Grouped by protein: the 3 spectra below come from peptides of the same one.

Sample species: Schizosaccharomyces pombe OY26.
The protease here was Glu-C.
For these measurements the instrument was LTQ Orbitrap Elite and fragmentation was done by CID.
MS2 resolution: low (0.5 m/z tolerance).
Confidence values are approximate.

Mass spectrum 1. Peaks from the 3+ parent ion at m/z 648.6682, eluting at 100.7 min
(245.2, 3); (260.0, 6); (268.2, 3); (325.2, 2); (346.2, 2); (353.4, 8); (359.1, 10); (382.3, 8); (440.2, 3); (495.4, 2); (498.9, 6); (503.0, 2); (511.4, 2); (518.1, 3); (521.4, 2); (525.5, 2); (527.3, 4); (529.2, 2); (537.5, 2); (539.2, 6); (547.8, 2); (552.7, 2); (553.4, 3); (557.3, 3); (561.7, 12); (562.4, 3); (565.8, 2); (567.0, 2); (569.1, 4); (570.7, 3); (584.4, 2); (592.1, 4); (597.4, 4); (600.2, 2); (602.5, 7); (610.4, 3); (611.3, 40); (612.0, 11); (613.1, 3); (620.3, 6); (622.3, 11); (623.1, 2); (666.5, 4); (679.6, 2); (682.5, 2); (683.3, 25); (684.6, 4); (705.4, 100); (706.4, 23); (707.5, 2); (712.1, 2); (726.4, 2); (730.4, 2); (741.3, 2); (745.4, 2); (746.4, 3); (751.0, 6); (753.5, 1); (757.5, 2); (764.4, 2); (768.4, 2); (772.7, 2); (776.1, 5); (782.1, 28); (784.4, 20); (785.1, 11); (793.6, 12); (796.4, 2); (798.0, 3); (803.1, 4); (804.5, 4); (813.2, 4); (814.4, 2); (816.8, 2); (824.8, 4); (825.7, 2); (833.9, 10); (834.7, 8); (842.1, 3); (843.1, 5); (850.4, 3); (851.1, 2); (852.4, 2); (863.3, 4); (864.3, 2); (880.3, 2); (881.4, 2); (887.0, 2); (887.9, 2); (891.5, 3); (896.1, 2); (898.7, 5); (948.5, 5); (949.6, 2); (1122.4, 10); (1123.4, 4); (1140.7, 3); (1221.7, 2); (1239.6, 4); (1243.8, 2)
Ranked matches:
1. VC[Carbamidomethyl]VPLNPDTGSVPLIHPE (prob. 0.99)
Fragment annotation: 245.2 y2 | 260.0 b2 | 353.4 y6++ | 359.1 b3 | 527.3 b10++ | 561.7 b11-H2O++ | 570.7 b11++ | 611.3 b12-H2O++ | 620.3 b12++ | 622.3 y12-H2O++ | 683.3 b6 | 705.4 y6 | 706.4 y6 iso1 | 782.1 b15++ | 784.4 y15-H2O++ | 785.1 y15-NH3++ | 793.6 y15++ | 804.5 y7 | 833.9 y16-H2O++ | 843.1 y16++ | 850.4 b16++ | 891.5 y8 | 948.5 y9 | 949.6 y9 iso1 | 1122.4 b11-H2O | 1239.6 b12

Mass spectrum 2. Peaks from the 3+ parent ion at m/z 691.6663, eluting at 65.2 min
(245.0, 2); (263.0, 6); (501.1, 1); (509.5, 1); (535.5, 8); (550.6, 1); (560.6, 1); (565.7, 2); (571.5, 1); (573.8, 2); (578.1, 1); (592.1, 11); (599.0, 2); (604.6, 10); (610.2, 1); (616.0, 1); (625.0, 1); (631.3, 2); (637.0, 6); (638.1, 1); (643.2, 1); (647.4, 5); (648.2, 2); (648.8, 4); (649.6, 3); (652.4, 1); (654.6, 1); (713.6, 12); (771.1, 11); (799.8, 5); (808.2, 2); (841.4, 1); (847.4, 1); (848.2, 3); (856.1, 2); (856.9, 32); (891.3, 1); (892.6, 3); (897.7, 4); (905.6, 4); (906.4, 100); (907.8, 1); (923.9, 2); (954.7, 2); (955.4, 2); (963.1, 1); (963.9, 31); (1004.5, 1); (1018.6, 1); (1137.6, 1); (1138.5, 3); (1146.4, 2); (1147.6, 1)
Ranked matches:
1. DLSRSPSRAVLNEDGNVDE (prob. 0.99)
Fragment annotation: 245.0 y2-H2O | 263.0 y2 | 535.5 b10++ | 592.1 b11++ | 604.6 b17+++ | 631.3 y6-NH3 | 648.8 b12++ | 713.6 b13++ | 771.1 b14++ | 856.9 b16++ | 906.4 b17++ | 963.9 b18++

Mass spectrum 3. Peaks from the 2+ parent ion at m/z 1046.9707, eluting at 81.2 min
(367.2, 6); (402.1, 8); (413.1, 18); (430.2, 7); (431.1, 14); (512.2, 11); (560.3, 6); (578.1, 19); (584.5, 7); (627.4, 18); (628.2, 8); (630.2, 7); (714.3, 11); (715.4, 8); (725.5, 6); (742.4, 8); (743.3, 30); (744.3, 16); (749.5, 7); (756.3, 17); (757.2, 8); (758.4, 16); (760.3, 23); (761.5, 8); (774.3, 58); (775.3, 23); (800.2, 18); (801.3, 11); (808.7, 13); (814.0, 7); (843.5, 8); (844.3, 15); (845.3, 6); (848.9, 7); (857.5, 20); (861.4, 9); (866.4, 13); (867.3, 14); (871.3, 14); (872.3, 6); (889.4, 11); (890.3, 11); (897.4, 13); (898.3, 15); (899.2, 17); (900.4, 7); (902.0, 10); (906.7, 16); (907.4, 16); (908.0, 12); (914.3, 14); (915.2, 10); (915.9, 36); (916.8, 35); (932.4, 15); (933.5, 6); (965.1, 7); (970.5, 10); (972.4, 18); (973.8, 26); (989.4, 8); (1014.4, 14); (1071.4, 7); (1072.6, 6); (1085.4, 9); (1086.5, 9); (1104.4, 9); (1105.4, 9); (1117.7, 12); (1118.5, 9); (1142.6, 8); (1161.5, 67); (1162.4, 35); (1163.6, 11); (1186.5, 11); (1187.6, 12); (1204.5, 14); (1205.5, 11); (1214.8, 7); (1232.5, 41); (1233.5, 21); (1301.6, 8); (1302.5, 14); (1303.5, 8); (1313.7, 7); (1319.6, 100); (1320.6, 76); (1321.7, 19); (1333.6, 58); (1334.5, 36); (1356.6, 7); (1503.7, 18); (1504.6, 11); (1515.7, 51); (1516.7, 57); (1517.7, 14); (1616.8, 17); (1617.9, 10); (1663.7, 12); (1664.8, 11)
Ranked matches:
1. SDNIC[Carbamidomethyl]GLTAGKSDPVTDVDE (prob. 0.99)
Fragment annotation: 402.1 a4 | 413.1 b4-NH3 | 430.2 b4 | 560.3 y5-H2O | 578.1 y5 | 630.2 b6-NH3 | 742.4 b7-H2O | 743.3 b7-NH3 | 744.3 b7-NH3 iso1 | 756.3 y7-H2O | 757.2 y7-H2O iso1 | 760.3 b7 | 774.3 y7 | 775.3 y7 iso1 | 843.5 b8-H2O | 844.3 b8-NH3 | 845.3 b8-NH3 iso1 | 861.4 b8 | 866.4 b17++ | 871.3 y8-H2O | 889.4 y8 | 915.9 b18++ | 932.4 b9 | 933.5 b9 iso1 | 972.4 b10-NH3 | 989.4 b10 | 1104.4 y10 | 1161.5 y11 | 1162.4 y11 iso1 | 1186.5 b12-H2O | 1204.5 b12 | 1205.5 b12 iso1 | 1232.5 y12 | 1233.5 y12 iso1 | 1301.6 b13-H2O | 1302.5 b13-NH3 | 1303.5 b13-NH3 iso1 | 1319.6 b13 | 1320.6 b13 iso1 | 1333.6 y13 | 1334.5 y13 iso1 | 1503.7 y15 | 1504.6 y15 iso1 | 1515.7 b15 | 1516.7 b15 iso1 | 1616.8 b16 | 1617.9 b16 iso1 | 1663.7 y16 | 1664.8 y16 iso1

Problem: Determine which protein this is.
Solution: Uncharacterized serine-rich protein C18E5.07 (SPBC18E5.07, O94497).

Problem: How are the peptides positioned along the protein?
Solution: VCVPLNPDTGSVPLIHPE (168-185), DLSRSPSRAVLNEDGNVDE (215-233), SDNICGLTAGKSDPVTDVDE (282-301).

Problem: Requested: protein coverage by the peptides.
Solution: 57 of 615 residues, which is 9%.